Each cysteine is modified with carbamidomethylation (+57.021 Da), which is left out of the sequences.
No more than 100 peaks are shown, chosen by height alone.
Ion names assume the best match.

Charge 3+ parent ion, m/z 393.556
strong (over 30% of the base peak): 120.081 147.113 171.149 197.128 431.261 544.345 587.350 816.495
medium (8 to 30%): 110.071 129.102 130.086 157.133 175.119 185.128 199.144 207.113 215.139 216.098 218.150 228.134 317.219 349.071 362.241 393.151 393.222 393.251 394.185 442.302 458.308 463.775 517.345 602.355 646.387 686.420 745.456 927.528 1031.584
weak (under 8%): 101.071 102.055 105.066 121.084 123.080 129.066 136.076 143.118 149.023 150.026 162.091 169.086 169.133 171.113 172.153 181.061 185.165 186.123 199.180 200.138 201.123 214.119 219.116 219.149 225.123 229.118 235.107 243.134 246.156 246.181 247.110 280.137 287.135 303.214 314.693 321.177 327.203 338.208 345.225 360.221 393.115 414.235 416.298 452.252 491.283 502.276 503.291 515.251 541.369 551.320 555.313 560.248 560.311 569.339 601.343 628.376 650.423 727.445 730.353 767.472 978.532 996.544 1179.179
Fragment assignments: 101.071 (immonium Q), 102.055 (immonium E), 120.081 (immonium F), 121.084 (immonium F isotope), 175.119 (y1), 200.138 (y3-17^2+), 207.113 (a2), 235.107 (b2), 287.135 (SQA internal), 303.214 (y2), 314.693 (y5-18^2+), 416.298 (y3), 463.775 (y8-18^2+), 517.345 (y4), 628.376 (y5-18), 646.387 (y5), 727.445 (y6-18), 745.456 (y6), 816.495 (y7), 927.528 (y8-17), 1031.584 (y9)
Call: FSQAVETLKR
P(correct): 99%
PTMs: none
Elemental formula: C52H87N15O16
Calculated mass: 1177.6455 Da
Intensity explained: 28%
Cleavages seen: 9 of 9
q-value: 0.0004
Source protein: Structural maintenance of chromosomes protein (LOC104217828, A0A1U7VNC6)

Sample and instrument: Taxon: Nicotiana benthamiana. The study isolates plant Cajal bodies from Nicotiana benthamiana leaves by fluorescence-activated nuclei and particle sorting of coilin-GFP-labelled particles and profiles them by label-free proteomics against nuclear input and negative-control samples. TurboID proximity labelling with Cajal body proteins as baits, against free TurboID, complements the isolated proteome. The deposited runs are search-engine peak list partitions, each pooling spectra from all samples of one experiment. Sample conditions: material: leaf nuclear fractions and isolated Cajal bodies; extract: fluorescence-activated sorted nuclei and particles, crosslink reversed; method: label-free, Orbitrap Exploris 480, top20 HCD; pooled peak list. Protease for the digest: trypsin. Where isotope peaks gave a fragment's charge, it was converted to its singly charged m/z.